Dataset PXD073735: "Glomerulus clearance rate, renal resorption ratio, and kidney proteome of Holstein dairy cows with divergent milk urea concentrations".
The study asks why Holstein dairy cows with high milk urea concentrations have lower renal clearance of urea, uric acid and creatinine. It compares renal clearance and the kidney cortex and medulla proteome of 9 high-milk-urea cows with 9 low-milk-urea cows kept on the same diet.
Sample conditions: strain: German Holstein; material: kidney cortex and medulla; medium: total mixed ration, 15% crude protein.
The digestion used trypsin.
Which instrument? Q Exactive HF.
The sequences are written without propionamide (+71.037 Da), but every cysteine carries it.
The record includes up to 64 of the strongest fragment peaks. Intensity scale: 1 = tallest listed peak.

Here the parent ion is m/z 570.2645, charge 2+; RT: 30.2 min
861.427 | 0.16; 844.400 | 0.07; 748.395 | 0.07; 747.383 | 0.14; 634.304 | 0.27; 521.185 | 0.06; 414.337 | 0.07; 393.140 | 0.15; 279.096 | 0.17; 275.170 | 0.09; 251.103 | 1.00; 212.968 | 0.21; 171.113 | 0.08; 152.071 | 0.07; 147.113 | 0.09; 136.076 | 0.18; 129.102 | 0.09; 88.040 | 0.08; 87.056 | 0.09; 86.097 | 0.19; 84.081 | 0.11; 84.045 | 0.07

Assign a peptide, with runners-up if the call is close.
DYNLTEEQK [very high, 99%]

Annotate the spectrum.
a2 at 251.103, y5 at 634.304, immonium L/I at 86.097, immonium Y at 136.076, b2 at 279.096, y7 at 861.427, b3 at 393.140, y6 at 747.383, immonium K-NH3 at 84.081, y2 at 275.170, y1-H2O at 129.102, immonium N at 87.056, y1 at 147.113, a1 at 88.040, y7-NH3 at 844.400, immonium E-H2O at 84.045

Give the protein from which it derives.
Protein archease (ZBTB8OS, Q2YDE7), residues 10 to 18.

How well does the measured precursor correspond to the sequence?
Using the theoretical m/z of 570.2644, one obtains an error of +0.2 ppm.

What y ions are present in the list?
y1, y2, y5, y6 and y7.